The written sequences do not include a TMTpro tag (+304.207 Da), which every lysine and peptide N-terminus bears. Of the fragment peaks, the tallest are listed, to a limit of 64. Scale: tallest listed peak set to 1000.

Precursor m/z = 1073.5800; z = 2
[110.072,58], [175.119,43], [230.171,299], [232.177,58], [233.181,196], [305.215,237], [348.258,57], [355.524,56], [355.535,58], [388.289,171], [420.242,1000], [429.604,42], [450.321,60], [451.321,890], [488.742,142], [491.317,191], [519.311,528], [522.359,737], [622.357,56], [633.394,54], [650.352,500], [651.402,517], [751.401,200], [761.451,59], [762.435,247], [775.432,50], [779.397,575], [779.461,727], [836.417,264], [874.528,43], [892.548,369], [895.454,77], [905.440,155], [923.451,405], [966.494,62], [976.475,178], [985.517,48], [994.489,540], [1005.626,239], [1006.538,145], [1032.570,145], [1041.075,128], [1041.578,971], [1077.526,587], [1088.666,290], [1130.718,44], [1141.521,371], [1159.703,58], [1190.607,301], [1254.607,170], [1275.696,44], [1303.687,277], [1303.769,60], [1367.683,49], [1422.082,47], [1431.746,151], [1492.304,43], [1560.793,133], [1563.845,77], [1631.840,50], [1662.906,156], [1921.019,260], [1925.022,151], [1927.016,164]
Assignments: y1 +K 451.321, y2 +A 522.359, y3 +E 651.402, y4 +Q 779.461, y5 +I 892.548, y6 +L 1005.626, b1 +D 420.242, b2 +V 519.311, b3 +M 650.352, b4 +E 779.397, b5 +G 836.417, b6 +S 923.451, b7 +A 994.489, b8 +M(ox) 1141.521, b9 +L 1254.607, b10 +I 1367.683, y3-H2O 633.394, y4-H2O 761.451, y4-NH3 762.435, y5-H2O 874.528, y7-CH4SO 1088.666, y8-CH4SO 1159.703, y12-CH4SO 1563.845, y13-CH4SO 1662.906, b6-H2O 905.440, b7-H2O 976.475, b8-CH4SO 1077.526, b9-CH4SO 1190.607, b10-CH4SO 1303.687, b11-CH4SO 1431.746, b12-CH4SO 1560.793, b13-CH4SO 1631.840, a2 491.317, a3 622.357, a4 751.401, a6 895.454, a7 966.494, prec-CH4SO^2 1041.578, tag ion 305.215
Best match: DVMEGSAM(ox)LIQEAK, almost certain
Calculated mass: 2145.1307 Da
Mass error: +6.9 ppm
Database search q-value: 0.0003
From protein: Talin-2 (Tln2, Q71LX4)
Neutral mass: 2145.145 Da
Residues whose order the peaks leave open: none

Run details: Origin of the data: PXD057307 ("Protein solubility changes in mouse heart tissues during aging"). Species of origin: Mus musculus. The study examines how protein solubility changes in mouse heart tissue with aging, profiling soluble and insoluble protein fractions. Samples from different ages were labeled with 18-plex TMT, pooled and fractionated, so each run holds all conditions. Sample details: material: heart tissue; fraction: 31. enzyme=trypsin. Precursors were fragmented using HCD; instrument: Q Exactive HF.